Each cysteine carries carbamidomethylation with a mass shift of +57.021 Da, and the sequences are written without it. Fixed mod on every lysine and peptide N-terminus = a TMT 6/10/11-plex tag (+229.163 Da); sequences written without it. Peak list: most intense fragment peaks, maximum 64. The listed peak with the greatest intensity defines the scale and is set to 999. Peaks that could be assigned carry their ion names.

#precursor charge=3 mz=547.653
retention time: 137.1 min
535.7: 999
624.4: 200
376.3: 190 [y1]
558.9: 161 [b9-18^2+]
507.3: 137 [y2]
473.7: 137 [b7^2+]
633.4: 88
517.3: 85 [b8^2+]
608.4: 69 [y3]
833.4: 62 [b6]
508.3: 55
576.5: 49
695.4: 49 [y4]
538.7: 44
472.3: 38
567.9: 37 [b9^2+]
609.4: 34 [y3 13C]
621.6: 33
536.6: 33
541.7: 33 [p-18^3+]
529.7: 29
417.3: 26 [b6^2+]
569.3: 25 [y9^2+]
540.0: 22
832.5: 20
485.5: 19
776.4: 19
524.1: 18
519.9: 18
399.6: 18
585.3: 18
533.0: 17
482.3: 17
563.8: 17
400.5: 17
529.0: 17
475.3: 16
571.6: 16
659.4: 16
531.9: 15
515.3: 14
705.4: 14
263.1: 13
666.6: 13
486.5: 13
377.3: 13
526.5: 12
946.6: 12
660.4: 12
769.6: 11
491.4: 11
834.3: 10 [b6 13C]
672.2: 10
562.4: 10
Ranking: {"FQSIAGLSTMK": "99%"}
Mods: only the fixed ones
Calculated mass: 1639.9373 Da
Observed mass: 1639.937 Da
Order taken from the database: F1-Q2, S3-G6

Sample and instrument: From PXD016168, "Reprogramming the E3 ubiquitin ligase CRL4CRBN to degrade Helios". Organism(s): Homo sapiens. The sample: run type: fraction series; strain: Jurkat; material: cells; health: T-cell acute lymphoblastic leukemia cell line; time: 4 hours; tmt channels: vehicle (DMSO) x3, ALV1 1 µM, ALV2 1 µM; fraction: 4. The sample was digested using trypsin. Mass spectrometer: Orbitrap Fusion Lumos. Fragmentation method: CID. Fragment tolerance: 0.5 m/z.